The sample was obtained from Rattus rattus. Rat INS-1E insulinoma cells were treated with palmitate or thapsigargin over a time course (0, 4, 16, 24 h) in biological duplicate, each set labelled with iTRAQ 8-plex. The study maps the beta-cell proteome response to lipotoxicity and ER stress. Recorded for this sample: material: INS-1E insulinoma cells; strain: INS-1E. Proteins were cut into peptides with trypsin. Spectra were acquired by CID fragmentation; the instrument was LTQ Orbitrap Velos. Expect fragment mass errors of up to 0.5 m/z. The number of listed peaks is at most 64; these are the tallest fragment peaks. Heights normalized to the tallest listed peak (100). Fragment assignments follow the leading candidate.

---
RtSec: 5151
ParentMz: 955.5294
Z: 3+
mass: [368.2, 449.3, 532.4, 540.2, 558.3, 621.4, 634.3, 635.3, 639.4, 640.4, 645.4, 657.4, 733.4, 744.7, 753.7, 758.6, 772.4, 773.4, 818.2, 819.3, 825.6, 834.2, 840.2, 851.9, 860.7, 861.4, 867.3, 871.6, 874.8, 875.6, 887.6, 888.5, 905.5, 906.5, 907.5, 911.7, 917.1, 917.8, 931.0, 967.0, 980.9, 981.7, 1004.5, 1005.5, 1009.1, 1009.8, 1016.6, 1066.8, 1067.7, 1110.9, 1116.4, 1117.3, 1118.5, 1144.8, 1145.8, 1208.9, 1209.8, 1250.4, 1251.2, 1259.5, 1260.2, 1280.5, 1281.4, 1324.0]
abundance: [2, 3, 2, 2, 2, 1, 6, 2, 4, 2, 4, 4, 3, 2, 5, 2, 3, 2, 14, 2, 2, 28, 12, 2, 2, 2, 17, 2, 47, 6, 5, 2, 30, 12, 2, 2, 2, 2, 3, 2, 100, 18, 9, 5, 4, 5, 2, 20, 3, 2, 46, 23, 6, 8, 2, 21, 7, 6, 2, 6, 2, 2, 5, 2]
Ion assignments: {"y4": 449.3, "y6": 634.3, "y6 isotope": 635.3, "b3": 645.4, "y7": 733.4, "b8^2": 753.7, "b4": 758.6, "b9^2": 818.2, "b10^2": 874.8, "y9": 905.5, "y9 isotope": 906.5, "b11^2": 931.0, "b12^2": 980.9, "y10": 1004.5, "y10 isotope": 1005.5, "b13^2": 1009.1, "b6": 1016.6, "b14^2": 1066.8, "b15^2": 1116.4, "b16^2": 1144.8, "b17^2": 1208.9, "b18^2": 1259.5}
ID: (+304.21)-NIILEEGK(+304.21)EILVGDVGQTVDD
Estimated probability: 99%
Chemical formula: C111[13C]14H210N30[15N]2O43
Monoisotopic mass: 2863.5640 Da
Backbone bonds with an ion: 14 of 20
Order taken from the database: N1-I3, G7-K8, V19-D21